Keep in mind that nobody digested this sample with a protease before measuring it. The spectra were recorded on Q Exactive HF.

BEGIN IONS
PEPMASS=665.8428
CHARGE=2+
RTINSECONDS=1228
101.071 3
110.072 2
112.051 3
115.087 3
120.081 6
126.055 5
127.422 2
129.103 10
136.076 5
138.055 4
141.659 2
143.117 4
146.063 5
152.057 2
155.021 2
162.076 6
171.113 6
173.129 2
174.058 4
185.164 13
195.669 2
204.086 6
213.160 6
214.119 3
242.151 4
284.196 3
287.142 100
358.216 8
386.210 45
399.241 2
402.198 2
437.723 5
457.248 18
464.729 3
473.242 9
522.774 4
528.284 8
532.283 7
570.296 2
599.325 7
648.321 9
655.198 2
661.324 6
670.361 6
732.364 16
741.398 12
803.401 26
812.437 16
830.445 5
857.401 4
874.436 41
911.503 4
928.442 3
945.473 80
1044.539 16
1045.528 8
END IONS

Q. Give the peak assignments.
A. 532.28 -> y4; 661.32 -> y5; 732.36 -> y6; 803.40 -> y7; 402.20 -> y7^2+; 874.44 -> y8; 437.72 -> y8^2+; 945.47 -> y9; 473.24 -> y9^2+; 1044.54 -> y10; 522.77 -> y10^2+; 174.06 -> b1; 287.14 -> b2; 386.21 -> b3; 457.25 -> b4; 528.28 -> b5; 599.33 -> b6; 670.36 -> b7; 928.44 -> y9-NH3; 464.73 -> y9-NH3^2+; 146.06 -> a1; 358.22 -> a3; 143.12 -> VA-CO internal; 171.11 -> VA internal; 185.16 -> LV-CO internal; 213.16 -> LV internal; 214.12 -> AAA internal; 242.15 -> VAA internal; 284.20 -> LVA internal

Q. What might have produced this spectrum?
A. (ac)-MLVAAAAERNKD
How sure: 0.99

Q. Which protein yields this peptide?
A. Methyltransferase-like 26 (METTL26, Q96S19), residues 1 to 12.